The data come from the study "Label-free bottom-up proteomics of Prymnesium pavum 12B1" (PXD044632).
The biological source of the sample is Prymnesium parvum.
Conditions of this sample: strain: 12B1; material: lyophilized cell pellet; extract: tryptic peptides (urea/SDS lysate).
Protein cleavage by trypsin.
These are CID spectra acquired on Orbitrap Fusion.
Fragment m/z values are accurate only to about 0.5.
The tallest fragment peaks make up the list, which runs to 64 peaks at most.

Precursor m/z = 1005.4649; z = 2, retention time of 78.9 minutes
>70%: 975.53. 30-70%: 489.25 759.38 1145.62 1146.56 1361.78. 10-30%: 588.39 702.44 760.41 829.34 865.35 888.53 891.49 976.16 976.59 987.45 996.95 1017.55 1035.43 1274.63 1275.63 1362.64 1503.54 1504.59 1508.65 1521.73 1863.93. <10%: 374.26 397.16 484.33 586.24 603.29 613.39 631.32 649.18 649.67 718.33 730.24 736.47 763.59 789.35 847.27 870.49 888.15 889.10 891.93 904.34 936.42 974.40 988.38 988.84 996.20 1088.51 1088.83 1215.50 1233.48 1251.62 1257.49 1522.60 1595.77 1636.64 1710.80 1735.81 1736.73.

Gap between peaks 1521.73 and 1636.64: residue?
Subtraction gives 114.91, which matches the residue mass of aspartate (D) (115.03).

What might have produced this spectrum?
EVADSFSEGLSEGNVDVQK
Confidence: 99%
Not ruled out: none close

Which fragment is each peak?
374.26  y(3)
489.25  y(4)
588.39  y(5)
702.44  y(6)
759.38  y(7)
888.53  y(8)
975.53  y(9)
1088.51  y(10)
1145.62  y(11)
1274.63  y(12)
1361.78  y(13)
1508.65  y(14)
1595.77  y(15)
1710.80  y(16)
891.49  y(17)(2+)
649.18  b(6)
736.47  b(7)
865.35  b(8)
1035.43  b(10)
1251.62  b(12)
1521.73  b(15)
1636.64  b(16)
1735.81  b(17)
870.49  y(8)-H2O
1257.49  y(12)-NH3
789.35  y(15)-H2O(2+)
397.16  b(4)-H2O
484.33  b(5)-H2O
631.32  b(6)-H2O
718.33  b(7)-H2O
904.34  b(9)-H2O
1017.55  b(10)-H2O
1233.48  b(12)-H2O
847.27  b(8)-H2O or y(16)-H2O(2+)
1863.93  b(18) or y(18)-NH3
760.41  y(7) 13C
1146.56  y(11) 13C
1275.63  y(12) 13C
1362.64  y(13) 13C
1522.60  b(15) 13C
1736.73  b(17) 13C

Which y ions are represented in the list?
y3, y4, y5, y6, y7, y8, y9, y10, y11, y12, y13, y14, y15, y16 and y17.

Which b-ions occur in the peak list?
b6, b7, b8, b10, b12, b15, b16 and b17.

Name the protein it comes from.
Sec-independent protein translocase protein TatA (AB1Y20_020192, A0AB34JWW6), residues 107 to 125.

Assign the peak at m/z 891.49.
m/z 891.49 corresponds to y(17)(2+), i.e. the last 17 residues (ADSFSEGLSEGNVDVQK), charge 2+.